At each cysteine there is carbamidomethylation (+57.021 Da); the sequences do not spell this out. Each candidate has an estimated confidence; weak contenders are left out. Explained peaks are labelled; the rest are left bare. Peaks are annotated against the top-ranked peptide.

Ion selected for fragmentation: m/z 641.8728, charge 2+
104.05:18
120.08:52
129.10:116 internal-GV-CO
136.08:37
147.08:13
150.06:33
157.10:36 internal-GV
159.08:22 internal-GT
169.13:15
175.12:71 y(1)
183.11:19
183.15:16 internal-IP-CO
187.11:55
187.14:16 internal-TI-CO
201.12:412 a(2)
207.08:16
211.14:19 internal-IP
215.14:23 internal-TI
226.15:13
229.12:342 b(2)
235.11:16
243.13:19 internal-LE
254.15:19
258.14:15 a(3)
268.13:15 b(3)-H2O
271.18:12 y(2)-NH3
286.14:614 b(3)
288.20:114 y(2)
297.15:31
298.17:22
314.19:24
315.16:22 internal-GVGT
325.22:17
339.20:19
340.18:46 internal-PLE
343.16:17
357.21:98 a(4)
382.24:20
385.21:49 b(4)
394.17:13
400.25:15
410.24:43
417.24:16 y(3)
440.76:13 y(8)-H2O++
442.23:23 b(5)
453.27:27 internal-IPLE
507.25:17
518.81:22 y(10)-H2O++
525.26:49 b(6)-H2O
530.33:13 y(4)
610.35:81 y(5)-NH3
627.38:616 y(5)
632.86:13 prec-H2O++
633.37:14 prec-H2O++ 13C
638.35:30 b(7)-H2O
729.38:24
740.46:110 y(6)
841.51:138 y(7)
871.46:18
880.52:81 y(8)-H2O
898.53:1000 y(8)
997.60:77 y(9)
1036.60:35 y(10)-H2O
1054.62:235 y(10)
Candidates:
  DLGVGTIPLEIR (confidence 99%)
Mods: none
Chemical formula: C57H99N15O18
Calculated monoisotopic mass: 1281.7293 Da
Precursor error: +1.4 ppm
Share of listed intensity explained: 89%
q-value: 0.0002
Protein: Methanethiol oxidase (LOC116301526, A0A6P8IIG1)
Protein positions: 251-262
Residues the ladder does not order: D1-L2

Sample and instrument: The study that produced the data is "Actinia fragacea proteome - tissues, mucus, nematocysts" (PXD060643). organism=Actinia fragacea. Sample conditions: extract: SDT buffer protein extract, trypsin digest. Proteolysis was carried out with trypsin. Instrument = Q Exactive HF.